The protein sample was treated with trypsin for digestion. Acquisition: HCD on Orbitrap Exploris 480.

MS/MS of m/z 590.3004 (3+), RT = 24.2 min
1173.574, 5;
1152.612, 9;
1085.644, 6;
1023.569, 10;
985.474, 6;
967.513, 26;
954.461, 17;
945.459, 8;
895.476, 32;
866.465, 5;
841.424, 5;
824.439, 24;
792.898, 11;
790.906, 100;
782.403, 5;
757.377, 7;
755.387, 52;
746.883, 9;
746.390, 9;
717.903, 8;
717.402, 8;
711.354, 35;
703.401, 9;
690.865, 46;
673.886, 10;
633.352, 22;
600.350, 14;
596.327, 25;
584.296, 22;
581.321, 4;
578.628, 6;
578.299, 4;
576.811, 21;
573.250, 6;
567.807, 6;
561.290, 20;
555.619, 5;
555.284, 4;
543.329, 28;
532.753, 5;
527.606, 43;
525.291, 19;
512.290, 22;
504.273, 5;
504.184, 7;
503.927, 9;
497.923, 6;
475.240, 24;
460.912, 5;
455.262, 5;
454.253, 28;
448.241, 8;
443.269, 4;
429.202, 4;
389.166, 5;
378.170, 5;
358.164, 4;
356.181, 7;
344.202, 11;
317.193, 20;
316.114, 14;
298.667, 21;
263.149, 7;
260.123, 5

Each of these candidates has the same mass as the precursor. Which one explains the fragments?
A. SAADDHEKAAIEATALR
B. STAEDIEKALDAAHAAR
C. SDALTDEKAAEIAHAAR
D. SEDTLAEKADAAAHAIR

Option B: STAEDIEKALDAAHAAR. Tally of matched b and y ions: 1 for A, 24 for B, 5 for C and 9 for D.

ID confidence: 99%
Explained peaks: y15^2+ = 790.906 | y14^2+ = 755.387 | y13^2+ = 690.865 | y15^3+ = 527.606 | y7 = 711.354 | y9 = 895.476 | y4 = 454.253 | y6 = 596.327 | y8 = 824.439 | y12^2+ = 633.352 | p-18^3+ = 584.296 | y10^2+ = 512.290 | y11^2+ = 576.811 | y6^2+ = 298.667 | y16^3+ = 561.290 | y3 = 317.193 | y5 = 525.291 | int AED = 316.114 | y10 = 1023.569 | y14^3+ = 503.927 | y11 = 1152.612 | y9^2+ = 448.241 | b9 = 945.459 | y7^2+ = 356.181 | y5^2+ = 263.149 | y11-18^2+ = 567.807 | y16^2+ = 841.424 | b11 = 1173.574 | b3 = 260.123 | b4 = 389.166 | b8-17^2+ = 429.202 | int EDI = 358.164